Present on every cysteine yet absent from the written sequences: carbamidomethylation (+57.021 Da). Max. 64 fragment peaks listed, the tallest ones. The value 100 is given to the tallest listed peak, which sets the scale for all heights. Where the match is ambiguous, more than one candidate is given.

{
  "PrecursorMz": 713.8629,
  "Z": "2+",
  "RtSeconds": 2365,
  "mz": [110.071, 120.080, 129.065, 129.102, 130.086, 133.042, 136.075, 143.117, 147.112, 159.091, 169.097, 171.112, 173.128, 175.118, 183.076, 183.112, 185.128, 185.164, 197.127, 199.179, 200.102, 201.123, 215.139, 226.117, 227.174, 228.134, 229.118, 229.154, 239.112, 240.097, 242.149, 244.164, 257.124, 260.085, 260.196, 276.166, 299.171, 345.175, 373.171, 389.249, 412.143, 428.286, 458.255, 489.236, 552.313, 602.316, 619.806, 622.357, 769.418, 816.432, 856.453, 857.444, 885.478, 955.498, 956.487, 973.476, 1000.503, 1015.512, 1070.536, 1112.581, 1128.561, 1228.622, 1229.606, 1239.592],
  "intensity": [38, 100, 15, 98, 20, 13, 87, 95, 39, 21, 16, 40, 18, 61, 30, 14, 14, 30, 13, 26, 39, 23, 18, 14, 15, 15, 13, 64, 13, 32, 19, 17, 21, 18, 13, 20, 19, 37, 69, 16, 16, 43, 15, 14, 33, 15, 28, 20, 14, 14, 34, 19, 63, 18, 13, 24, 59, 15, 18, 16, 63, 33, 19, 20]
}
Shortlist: {"GIQQDGLYYLTR": "90%"}
Monoisotopic mass: 1425.7252 Da; Precursor mass error: -9.8 ppm; Backbone bonds with an ion: 8 of 11; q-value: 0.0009; Neutral mass: 1425.711 Da; Order taken from the database: G1-I2, G6-Y8
Explained peaks:
136.075 → imm(Y)
143.117 → a2
171.112 → b2
175.118 → y1
276.166 → y2
299.171 → b3
389.249 → y3
552.313 → y4
619.806 → y10-H2O 2+
885.478 → y7
1000.503 → y8
1128.561 → y9
1239.592 → y10-NH3

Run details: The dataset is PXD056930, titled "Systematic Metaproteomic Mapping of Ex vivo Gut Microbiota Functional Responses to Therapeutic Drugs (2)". Sample details: organism: human gut metagenome; material: feces (ex vivo cultured gut microbiota). The protein sample was treated with trypsin for digestion. Spectra were acquired by HCD fragmentation; the instrument was Orbitrap Exploris 480.